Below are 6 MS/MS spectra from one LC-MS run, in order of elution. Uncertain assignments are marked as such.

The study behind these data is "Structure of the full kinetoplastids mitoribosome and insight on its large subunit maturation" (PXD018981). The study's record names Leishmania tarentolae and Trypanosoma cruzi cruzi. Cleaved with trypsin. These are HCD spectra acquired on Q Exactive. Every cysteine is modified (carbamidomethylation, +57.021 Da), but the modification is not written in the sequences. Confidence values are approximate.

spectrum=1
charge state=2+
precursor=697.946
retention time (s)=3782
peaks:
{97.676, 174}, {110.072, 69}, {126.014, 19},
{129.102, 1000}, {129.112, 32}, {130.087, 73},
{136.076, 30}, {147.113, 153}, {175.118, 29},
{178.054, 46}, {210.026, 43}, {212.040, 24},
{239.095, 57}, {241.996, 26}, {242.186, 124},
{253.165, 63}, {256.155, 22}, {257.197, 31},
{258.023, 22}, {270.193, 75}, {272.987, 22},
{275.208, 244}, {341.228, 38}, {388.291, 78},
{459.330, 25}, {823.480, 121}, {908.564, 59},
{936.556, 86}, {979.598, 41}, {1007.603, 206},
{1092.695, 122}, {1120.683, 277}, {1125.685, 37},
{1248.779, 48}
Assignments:
m/z 147.113: y1 +K
m/z 275.208: y2 +K
m/z 388.291: y3 +L
m/z 459.330: y4 +A
m/z 270.193: b2 +LR
m/z 341.228: b3 +A
m/z 823.480: b8
m/z 936.556: b9 +I
m/z 1007.603: b10 +A
m/z 1120.683: b11 +L
m/z 1248.779: b12 +K
m/z 129.102: y1-H2O
m/z 130.087: y1-NH3
m/z 257.197: y2-H2O
m/z 253.165: b2-NH3
m/z 908.564: a9
m/z 1092.695: a11
m/z 242.186: internal LK
m/z 129.112: imm R
First choice: LRAPIGSQIALKK [near certain, 99%]

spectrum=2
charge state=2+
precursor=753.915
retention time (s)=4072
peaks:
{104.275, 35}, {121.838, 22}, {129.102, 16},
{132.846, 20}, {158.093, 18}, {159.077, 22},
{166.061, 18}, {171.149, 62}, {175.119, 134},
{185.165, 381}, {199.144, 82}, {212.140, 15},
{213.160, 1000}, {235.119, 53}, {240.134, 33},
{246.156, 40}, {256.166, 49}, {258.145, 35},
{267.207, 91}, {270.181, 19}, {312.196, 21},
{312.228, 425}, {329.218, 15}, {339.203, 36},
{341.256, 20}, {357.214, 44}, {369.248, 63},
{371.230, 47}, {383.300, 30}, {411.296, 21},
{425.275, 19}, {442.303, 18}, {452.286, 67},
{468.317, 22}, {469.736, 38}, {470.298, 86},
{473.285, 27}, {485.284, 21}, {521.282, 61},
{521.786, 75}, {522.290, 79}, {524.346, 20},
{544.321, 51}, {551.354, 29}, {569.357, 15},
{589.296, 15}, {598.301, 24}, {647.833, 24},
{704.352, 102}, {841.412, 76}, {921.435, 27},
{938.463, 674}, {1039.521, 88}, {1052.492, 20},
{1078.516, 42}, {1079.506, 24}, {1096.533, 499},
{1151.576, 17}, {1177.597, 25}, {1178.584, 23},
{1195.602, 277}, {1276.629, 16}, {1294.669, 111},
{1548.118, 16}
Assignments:
m/z 175.119: y1 +R
m/z 246.156: y2 +A
m/z 473.285: y4 +NI
m/z 544.321: y5 +A
m/z 704.352: y6 +C
m/z 841.412: y7 +H
m/z 938.463: y8 +P
m/z 469.736: y8^2
m/z 1096.533: y10 +GT
m/z 1195.602: y11 +V
m/z 598.301: y11^2
m/z 1294.669: y12 +V
m/z 647.833: y12^2
m/z 213.160: b2 +VL
m/z 312.228: b3 +V
m/z 411.296: b4 +V
m/z 468.317: b5 +G
m/z 158.093: y1-NH3
m/z 921.435: y8-NH3
m/z 1078.516: y10-H2O
m/z 1079.506: y10-NH3
m/z 1177.597: y11-H2O
m/z 1178.584: y11-NH3
m/z 589.296: y11-H2O^2
m/z 551.354: b6-H2O
m/z 185.165: a2
m/z 383.300: a4
m/z 159.077: internal GT
m/z 171.149: internal VV-CO
m/z 199.144: internal VV
m/z 235.119: internal PH
m/z 240.134: internal VGT-H2O
m/z 256.166: internal VVG
m/z 258.145: internal VGT
m/z 357.214: internal VVGT
m/z 369.248: internal LVVG
First choice: VLVVGTPHCANIAR [near certain, 99%]

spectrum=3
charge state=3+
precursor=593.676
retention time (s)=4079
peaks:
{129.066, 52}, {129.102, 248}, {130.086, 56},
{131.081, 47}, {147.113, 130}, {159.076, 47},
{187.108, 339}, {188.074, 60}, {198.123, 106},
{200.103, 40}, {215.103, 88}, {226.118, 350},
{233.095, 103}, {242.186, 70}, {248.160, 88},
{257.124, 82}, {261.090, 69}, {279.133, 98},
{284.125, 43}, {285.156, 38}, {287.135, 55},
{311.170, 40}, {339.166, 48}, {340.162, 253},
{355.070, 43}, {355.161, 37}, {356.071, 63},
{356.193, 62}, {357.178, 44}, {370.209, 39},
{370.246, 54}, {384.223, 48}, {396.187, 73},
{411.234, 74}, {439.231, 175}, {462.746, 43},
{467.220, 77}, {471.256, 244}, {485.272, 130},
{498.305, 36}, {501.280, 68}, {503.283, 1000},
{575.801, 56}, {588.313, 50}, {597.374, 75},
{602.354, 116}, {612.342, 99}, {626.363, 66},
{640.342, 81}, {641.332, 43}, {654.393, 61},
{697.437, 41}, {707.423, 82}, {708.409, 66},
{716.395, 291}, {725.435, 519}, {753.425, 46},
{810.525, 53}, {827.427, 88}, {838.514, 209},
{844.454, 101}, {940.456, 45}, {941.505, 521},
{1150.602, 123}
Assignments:
m/z 147.113: y1 +K
m/z 248.160: y2 +T
m/z 503.283: y5 +PGT
m/z 602.354: y6 +V
m/z 716.395: y7 +N
m/z 844.454: y8 +Q
m/z 941.505: y9 +P
m/z 471.256: y9^2
m/z 242.186: b2 +IK
m/z 370.246: b3 +Q
m/z 597.374: b6 +VGA
m/z 654.393: b7 +G
m/z 725.435: b8 +A
m/z 838.514: b9 +I
m/z 129.102: y1-H2O
m/z 130.086: y1-NH3
m/z 485.272: y5-H2O
m/z 827.427: y8-NH3
m/z 462.746: y9-NH3^2
m/z 707.423: b8-H2O
m/z 708.409: b8-NH3
m/z 697.437: a8
m/z 810.525: a9
m/z 129.066: internal GA
m/z 131.081: internal GT-CO
m/z 159.076: internal GT
m/z 198.123: internal PQ-CO
m/z 200.103: internal AGA
m/z 226.118: internal PQ
m/z 257.124: internal GAGA
m/z 285.156: internal QVG
m/z 311.170: internal NVP
m/z 340.162: internal PQN
m/z 356.193: internal QVGA
m/z 357.178: internal PGTT
m/z 439.231: internal PQNV
First choice: IKQVGAGAIPQNVPGTTK [near certain, 99%]
Probable second peptide in the scan: DVSAQMPLSQHSPAASR (3+), giving b2 215.103, y5 501.280, y6 588.313, y9 940.456, y11 1150.602

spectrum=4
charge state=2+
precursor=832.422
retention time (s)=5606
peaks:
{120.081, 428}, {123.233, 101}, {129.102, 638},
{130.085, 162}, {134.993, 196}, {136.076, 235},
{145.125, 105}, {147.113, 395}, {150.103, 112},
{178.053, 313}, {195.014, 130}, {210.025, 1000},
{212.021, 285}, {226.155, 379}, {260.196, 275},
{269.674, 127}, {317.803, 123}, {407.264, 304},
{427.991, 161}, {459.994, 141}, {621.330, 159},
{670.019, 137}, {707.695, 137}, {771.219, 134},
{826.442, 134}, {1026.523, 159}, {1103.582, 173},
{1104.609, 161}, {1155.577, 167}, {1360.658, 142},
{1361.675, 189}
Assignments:
m/z 147.113: y1 +K
m/z 260.196: y2 +I
m/z 407.264: y3 +F
m/z 826.442: y6 +QYQ
m/z 1026.523: y8 +AE
m/z 129.102: y1-H2O
m/z 130.085: y1-NH3
m/z 120.081: imm F
m/z 136.076: imm Y
First choice: [Gln->pyro-Glu]-QTAPKEAEQYQFIK [very likely, 90%]

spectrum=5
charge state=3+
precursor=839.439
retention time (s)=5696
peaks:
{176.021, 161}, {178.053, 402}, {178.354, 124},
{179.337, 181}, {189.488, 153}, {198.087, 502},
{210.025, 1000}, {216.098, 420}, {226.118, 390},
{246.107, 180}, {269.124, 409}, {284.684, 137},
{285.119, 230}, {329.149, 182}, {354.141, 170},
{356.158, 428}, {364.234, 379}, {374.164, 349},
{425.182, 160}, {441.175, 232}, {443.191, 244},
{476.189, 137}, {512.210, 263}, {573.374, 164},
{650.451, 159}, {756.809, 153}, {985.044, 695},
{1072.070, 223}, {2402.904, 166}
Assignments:
m/z 985.044: y19^2
m/z 1072.070: y21^2 +SS
m/z 216.098: b3 +GAS
m/z 374.164: b5 +AS
m/z 198.087: b3-H2O
m/z 269.124: b4-H2O
m/z 356.158: b5-H2O
m/z 443.191: b6-H2O
m/z 246.107: internal SAS
First choice: GASASSSPQSAAPVVLPPLRCPGGPR [toss-up, 60%]

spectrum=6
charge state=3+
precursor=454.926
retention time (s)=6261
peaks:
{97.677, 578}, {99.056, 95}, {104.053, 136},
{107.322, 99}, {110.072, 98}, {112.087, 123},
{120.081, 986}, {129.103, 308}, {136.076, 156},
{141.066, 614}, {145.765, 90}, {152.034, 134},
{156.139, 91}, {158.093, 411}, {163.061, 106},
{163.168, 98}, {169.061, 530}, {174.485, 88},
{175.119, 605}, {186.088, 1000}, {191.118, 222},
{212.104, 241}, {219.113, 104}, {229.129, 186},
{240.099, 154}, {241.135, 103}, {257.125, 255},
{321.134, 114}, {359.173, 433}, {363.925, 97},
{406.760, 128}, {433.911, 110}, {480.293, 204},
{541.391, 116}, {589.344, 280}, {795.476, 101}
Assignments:
m/z 175.119: y1 +R
m/z 406.760: y7^2
m/z 480.293: y8^2 +F
m/z 589.344: y10^2 +AF
m/z 186.088: b2 +AN
m/z 257.125: b3 +A
m/z 169.061: b2-NH3
m/z 240.099: b3-NH3
m/z 158.093: a2
m/z 229.129: a3
m/z 191.118: internal AF-CO
m/z 219.113: internal AF
m/z 112.087: imm R-NH3
m/z 120.081: imm F
First choice: ANAFFSRLPIAR [very likely, 90%]